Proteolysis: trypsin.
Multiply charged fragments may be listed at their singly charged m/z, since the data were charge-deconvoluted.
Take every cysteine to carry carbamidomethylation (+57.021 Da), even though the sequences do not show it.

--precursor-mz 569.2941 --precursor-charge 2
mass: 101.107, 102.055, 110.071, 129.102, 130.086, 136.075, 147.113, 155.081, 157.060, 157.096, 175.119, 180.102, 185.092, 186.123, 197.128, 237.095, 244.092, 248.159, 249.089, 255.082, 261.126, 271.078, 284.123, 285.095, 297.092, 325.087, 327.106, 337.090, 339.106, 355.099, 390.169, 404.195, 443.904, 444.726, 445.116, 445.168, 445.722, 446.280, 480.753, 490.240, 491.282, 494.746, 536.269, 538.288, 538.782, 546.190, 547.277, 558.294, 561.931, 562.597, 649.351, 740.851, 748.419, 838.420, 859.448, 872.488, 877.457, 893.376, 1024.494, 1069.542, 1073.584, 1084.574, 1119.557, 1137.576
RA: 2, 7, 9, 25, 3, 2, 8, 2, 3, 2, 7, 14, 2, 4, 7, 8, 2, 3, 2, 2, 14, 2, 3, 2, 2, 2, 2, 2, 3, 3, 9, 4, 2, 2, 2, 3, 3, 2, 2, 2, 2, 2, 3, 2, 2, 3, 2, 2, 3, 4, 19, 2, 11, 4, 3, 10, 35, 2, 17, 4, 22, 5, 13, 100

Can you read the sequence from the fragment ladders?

The precursor sits at m/z 569.2941 with charge 2+, so the neutral mass is 1136.574 Da.

From the C-terminus, the y series, with water plus one proton (19.018) as its origin:
y1 147.113: +128.095 = K
y2 248.159: +101.046 = T
y4 491.282: +243.123 = possibly D + K, or R + S (order not shown)
y6 649.351: +158.069 = possibly A + S, or G + T (order not shown)
y7 748.419: +99.068 = V
y8 877.457: +129.038 = E
y9 1024.494: +147.037 = M(+15.99)
Intact peptide (MH+) less the final y ion: 113.09 = L/I

The b series goes from the N-terminus, and its starting value is a proton (1.007):
b2 261.126: +260.119 = possibly L/I + M(+15.99), or P + Y (order not shown)
b3 390.169: +129.043 = E

Partial sequence: LM(ox)EV{158.069}{243.123}TK. I and L are not distinguished.

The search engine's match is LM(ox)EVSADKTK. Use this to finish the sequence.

158.069: SA, 158.069 by calculation
243.123: DK, 243.122 by calculation
Total: 1136.575 Da calculated, 1136.574 Da from the precursor.

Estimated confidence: secure, 99%
Fragment ions: 1137.576 -> parent, 877.457 -> y8, 129.102 -> y1-H2O, 649.351 -> y6, 1024.494 -> y9, 261.126 -> b2, 748.419 -> y7, 390.169 -> b3, 147.113 -> y1, 197.128 -> b2-CH4SO, 102.055 -> imm E, 859.448 -> y8-H2O, 445.722 -> b8 2+, 130.086 -> y1-NH3, 248.159 -> y2, 101.107 -> imm K, 491.282 -> y4